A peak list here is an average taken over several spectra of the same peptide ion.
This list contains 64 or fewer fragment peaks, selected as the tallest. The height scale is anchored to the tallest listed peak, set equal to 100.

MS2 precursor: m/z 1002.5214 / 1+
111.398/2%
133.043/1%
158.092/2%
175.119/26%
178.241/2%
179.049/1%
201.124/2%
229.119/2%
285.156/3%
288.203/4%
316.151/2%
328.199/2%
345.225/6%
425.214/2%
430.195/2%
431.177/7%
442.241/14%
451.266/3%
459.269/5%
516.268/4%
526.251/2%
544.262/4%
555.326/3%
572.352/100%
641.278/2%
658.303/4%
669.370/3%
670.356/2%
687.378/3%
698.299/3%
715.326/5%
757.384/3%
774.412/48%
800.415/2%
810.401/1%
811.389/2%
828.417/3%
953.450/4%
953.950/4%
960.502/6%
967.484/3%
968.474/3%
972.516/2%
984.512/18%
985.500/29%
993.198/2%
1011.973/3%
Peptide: VESDINGLR
Est. probability: 99%
Next best: none
Formula: C41H71N13O16 | Intensity explained: 88% | Order taken from the database: V1-E2
What each peak is:
mz,ion
175.119,y_1
201.124,a_2
229.119,b_2
285.156,int(ING)
288.203,y_2
316.151,b_3
345.225,y_3
430.195,int(SDIN)
431.177,b_4
442.241,y_4-NH3
459.269,y_4
516.268,a_5
526.251,b_5-H2O
544.262,b_5
555.326,y_5-NH3
572.352,y_5
641.278,b_6-NH3
658.303,b_6
669.370,y_6-H2O
670.356,y_6-NH3
687.378,y_6
698.299,b_7-NH3
715.326,b_7
757.384,y_7-NH3
774.412,y_7
800.415,a_8
810.401,b_8-H2O
811.389,b_8-NH3
828.417,b_8
984.512,parent-H2O
985.500,parent-NH3

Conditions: Sampled organism(s): Homo sapiens. MS/MS fragmentation: HCD.